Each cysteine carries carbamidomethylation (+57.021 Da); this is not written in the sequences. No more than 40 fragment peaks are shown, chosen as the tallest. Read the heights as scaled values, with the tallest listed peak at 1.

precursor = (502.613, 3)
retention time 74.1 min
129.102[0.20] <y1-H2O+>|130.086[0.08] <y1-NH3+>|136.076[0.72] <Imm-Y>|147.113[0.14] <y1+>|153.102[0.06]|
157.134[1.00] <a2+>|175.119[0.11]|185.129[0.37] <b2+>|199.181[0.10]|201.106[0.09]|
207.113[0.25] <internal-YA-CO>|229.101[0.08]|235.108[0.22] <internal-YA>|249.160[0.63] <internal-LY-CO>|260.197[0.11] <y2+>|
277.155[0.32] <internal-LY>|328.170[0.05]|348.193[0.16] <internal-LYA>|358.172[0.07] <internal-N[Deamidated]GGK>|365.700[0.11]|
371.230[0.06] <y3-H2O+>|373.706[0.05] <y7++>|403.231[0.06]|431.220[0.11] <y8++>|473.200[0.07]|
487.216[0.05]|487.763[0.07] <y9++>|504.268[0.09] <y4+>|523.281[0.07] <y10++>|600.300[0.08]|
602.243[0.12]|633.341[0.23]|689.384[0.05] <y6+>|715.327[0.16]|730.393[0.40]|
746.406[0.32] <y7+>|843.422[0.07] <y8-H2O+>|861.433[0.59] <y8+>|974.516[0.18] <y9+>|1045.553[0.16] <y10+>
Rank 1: ALLYAIN[Deamidated]GGKDELK
Conf.: weak
Not ruled out: ALLYAIN[Deamidated]GGKDEIK (weak)
Observed mass: 1504.817 Da

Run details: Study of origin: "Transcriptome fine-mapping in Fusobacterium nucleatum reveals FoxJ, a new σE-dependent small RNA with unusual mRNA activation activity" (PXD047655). The sample was prepared from Fusobacterium nucleatum subsp. nucleatum ATCC 23726. The study maps transcript 5' and 3' ends in Fusobacterium nucleatum and characterises FoxJ, a sigma E-dependent small RNA. Proteomics compared cells overexpressing FoxJ from a plasmid with empty-plasmid controls, by analysis of an excised SDS gel band and by label-free total proteome analysis. Recorded for this sample: strain: ATCC 23726; material: cells; genome: NZ_CP028109.1. The protease used was trypsin. The peptide ions were fragmented by HCD; the mass spectrometer was Orbitrap Fusion.